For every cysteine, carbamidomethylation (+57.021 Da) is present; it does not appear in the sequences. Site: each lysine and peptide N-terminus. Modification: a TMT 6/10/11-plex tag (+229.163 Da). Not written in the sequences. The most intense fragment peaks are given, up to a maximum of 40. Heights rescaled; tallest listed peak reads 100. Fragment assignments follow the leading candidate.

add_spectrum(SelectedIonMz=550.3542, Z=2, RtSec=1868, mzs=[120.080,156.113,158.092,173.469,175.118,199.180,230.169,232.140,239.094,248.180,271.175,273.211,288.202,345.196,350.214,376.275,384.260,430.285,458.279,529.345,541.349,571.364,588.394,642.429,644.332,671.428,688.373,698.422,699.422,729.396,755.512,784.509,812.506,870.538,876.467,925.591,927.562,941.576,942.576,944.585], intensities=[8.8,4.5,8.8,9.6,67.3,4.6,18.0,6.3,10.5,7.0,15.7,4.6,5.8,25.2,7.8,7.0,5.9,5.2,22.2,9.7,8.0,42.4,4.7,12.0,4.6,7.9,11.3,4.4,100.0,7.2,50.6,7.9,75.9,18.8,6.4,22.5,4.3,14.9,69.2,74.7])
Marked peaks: y1 = 175.118, y2 = 288.202, y4 = 529.345, y5 = 642.429, y6 = 755.512, b1 = 345.196, b2 = 458.279, b3 = 571.364, b4 = 699.422, b5 = 812.506, b6 = 925.591, y1-NH3 = 158.092, y2-NH3 = 271.175, y3-NH3 = 384.260, a2 = 430.285, a4 = 671.428, a5 = 784.509, parent-H2O(2+) = 541.349, intact tag = 230.169
Best hit: DLLQLIR
Assignment confidence: highly likely, 85%
Other candidates: DLLQLLR [less likely, 10%]
Leucine and isoleucine cannot be told apart here.
Modified residues: only the fixed ones
Calculated monoisotopic mass: 1098.6964 Da
Bond coverage: 6 of 6
Stretches of unproven order: none

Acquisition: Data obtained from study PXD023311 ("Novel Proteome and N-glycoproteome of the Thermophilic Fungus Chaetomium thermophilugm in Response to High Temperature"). Organism: Thermochaetoides thermophila. Conditions of this sample: strain: CGMCC 3.17990; material: mycelium; medium: CCM medium; time: 3 days growth; temperature: 30, 50 and 55 °C mixed in one TMT set; fraction: 6. Digestion enzyme: trypsin. Run on Q Exactive Plus, fragmented with HCD.